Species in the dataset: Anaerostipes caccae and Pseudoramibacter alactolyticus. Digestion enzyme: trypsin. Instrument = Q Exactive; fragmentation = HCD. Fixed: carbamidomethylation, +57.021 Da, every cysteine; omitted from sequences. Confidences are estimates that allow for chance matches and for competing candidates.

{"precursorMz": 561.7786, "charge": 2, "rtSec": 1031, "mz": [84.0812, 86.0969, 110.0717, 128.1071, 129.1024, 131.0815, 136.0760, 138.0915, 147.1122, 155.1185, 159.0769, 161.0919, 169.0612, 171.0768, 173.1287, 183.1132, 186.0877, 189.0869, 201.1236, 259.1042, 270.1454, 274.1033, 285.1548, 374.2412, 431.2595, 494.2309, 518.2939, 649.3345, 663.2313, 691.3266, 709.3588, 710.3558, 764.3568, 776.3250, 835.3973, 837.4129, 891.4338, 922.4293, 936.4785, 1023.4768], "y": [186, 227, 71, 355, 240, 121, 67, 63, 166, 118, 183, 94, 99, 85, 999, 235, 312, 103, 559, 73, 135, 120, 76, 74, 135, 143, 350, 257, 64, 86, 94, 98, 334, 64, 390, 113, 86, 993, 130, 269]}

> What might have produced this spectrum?
* VTSADMSGNIK [99%]

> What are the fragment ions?
m/z 84.0812: Imm-K-NH3
m/z 86.0969: Imm-L/I
m/z 129.1024: y(1)-H2O
m/z 131.0815: int. SA-CO
m/z 147.1122: y(1)
m/z 159.0769: int. SA
m/z 161.0919: int. TS-CO
m/z 171.0768: int. TS-H2O
m/z 173.1287: a(2)
m/z 183.1132: b(2)-H2O
m/z 189.0869: int. TS
m/z 201.1236: b(2)
m/z 259.1042: int. SGN
m/z 270.1454: b(3)-H2O
m/z 274.1033: int. SAD
m/z 285.1548: int. GNI
m/z 374.2412: y(3)
m/z 431.2595: y(4)
m/z 518.2939: y(5)
m/z 649.3345: y(6)
m/z 764.3568: y(7)
m/z 835.3973: y(8)
m/z 922.4293: y(9)
m/z 1023.4768: y(10)

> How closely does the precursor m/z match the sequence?
Compared with the calculated m/z (561.7766), the error amounts to +3.5 ppm.

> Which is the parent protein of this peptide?
Lipoprotein (ANACAC_00130, B0M9K7, Anaerostipes caccae), residues 42 to 52.

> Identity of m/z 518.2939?
It is y(5) at m/z 518.2939: the last 5 residues (SGNIK), charge 1+.

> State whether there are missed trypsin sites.
There are none.